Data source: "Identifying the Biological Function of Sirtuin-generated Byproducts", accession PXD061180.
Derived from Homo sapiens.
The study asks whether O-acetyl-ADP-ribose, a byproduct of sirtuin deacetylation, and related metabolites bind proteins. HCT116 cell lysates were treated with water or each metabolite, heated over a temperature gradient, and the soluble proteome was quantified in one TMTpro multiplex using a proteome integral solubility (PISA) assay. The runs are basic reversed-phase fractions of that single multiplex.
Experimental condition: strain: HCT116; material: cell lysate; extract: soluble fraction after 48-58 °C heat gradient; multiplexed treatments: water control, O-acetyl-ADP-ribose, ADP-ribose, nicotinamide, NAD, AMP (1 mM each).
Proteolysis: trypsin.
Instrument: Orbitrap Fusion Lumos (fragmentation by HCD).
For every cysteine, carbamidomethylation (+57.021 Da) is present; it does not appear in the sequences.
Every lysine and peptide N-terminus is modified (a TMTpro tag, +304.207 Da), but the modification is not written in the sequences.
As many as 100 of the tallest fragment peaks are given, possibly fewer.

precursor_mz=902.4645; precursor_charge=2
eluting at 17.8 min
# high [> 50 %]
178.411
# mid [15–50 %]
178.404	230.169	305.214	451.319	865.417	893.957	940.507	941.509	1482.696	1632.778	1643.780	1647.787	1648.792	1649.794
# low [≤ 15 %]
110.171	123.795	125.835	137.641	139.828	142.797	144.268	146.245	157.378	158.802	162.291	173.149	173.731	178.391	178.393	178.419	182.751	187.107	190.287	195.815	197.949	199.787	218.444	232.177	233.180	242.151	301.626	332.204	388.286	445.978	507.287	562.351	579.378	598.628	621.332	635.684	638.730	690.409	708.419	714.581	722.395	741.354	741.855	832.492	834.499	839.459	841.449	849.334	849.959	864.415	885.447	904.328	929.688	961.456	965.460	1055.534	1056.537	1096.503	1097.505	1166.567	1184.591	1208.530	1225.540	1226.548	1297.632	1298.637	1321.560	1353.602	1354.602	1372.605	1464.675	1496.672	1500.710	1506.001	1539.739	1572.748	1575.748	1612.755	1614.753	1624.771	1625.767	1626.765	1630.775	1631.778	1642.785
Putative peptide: W(ox)NQDTMEQK
Posterior probability: 90%
Elemental formula: C65[13C]14H124N16[15N]4O25S | Calculated monoisotopic mass: 1802.9118 Da | Error: +1.5 ppm | Matched intensity: 22% | Bond coverage: 8 of 8 | Source protein: Splicing factor 1 (SF1, Q15637) | Residues: 22-30 | Protein's organism: Homo sapiens | Neutral mass: 1802.914 Da | Order not shown by the fragments: none
Fragment matches:
mz,ion
305.214,cleaved tag
451.319,y1
507.287,b1
562.351,y2-NH3
579.378,y2
621.332,b2
690.409,y3-H2O
708.419,y3
839.459,y4
864.415,b4
940.507,y5
941.509,y5 13C
965.460,b5
1055.534,y6
1096.503,b6
1166.567,y7-NH3
1225.540,b7
1297.632,y8
1353.602,b8